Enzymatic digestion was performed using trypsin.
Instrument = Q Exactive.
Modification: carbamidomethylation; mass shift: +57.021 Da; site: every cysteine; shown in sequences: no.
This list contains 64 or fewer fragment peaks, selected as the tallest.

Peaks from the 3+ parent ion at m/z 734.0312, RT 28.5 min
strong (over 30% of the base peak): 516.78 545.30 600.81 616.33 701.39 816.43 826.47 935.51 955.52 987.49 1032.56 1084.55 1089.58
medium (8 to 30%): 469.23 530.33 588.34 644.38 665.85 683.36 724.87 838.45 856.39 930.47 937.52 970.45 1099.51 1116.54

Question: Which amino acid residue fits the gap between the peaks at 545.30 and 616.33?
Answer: A difference of 71.03 is observed; it matches alanine (A), residue mass 71.04.

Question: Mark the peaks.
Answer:
mz,ion
530.33,y6
644.38,y7 +N
701.39,y8 +G
816.43,y9 +D
930.47,y10 +N
987.49,y11 +G
1116.54,y12 +E
545.30,b5
616.33,b6 +A
826.47,b8 +PL
955.52,b9 +E
1084.55,b10 +E
970.45,y11-NH3
1099.51,y12-NH3
937.52,b9-H2O
588.34,a6
469.23,internal PLEE

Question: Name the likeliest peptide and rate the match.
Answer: KLSESAPLEEEGNDGNGAVVGK
ID confidence: firm, 99%

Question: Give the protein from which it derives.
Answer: Fructokinase-like 2, chloroplastic (FLN2, F4I0K2), residues 50 to 71; the same sequence is also encoded elsewhere (other genes: 2).

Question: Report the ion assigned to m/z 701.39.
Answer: Ion: y8. m/z: 701.39. Corresponds to the last 8 residues (GNGAVVGK), charge 1+.

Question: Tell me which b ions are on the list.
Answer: b5, b6, b8, b9 and b10.

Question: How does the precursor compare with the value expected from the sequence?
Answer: The calculated m/z is 734.0291, so the error is +2.8 ppm.